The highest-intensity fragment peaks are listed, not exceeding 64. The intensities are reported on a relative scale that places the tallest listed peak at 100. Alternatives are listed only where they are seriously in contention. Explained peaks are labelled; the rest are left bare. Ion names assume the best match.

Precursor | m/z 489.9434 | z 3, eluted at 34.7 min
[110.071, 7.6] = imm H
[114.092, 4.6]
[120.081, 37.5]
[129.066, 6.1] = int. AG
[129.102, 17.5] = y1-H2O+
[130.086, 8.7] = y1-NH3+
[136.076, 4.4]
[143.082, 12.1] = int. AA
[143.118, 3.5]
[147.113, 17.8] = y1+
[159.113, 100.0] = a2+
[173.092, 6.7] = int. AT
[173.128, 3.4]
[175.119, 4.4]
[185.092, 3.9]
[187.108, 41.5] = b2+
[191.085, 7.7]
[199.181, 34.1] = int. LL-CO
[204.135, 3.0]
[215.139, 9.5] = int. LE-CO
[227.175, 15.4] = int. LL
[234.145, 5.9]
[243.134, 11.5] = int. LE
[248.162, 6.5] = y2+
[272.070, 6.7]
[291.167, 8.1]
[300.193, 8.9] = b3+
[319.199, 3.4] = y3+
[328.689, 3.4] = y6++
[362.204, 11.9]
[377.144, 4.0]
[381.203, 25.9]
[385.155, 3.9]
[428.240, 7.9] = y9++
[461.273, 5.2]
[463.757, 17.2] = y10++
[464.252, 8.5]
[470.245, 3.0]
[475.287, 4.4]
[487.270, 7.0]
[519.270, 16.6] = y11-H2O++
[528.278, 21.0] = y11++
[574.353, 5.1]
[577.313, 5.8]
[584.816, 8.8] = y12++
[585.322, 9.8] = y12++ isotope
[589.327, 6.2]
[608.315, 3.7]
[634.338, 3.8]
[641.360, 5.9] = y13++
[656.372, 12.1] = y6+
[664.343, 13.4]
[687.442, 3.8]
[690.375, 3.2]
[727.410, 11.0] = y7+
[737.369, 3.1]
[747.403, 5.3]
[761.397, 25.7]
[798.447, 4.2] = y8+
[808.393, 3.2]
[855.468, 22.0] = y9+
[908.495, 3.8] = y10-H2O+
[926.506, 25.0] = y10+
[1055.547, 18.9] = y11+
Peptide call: SVLLEAGAAHSLATK
Chance of being right: 99%
Molecular formula: C64H110N18O21; Theoretical neutral mass: 1466.8093 Da; Mass error: -0.6 ppm; Intensity explained: 67%; Bond coverage: 11 of 14; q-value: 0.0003; Measured neutral mass: 1466.808 Da; Specificity: one end was not made by the enzyme; Residues whose order the peaks leave open: S1-V2, H10-L12

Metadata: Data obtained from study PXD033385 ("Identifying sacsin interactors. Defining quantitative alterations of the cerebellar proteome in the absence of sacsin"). Organisms in this study: Homo sapiens and Mus musculus. Recorded for this sample: strain: C57BL/6; material: cerebellum; genotype: Sacs knockout; extract: whole tissue lysate (8 M urea); method: Orbitrap Exploris 480. Enzymatic digestion was performed using trypsin. For these spectra the fragmentation method was HCD.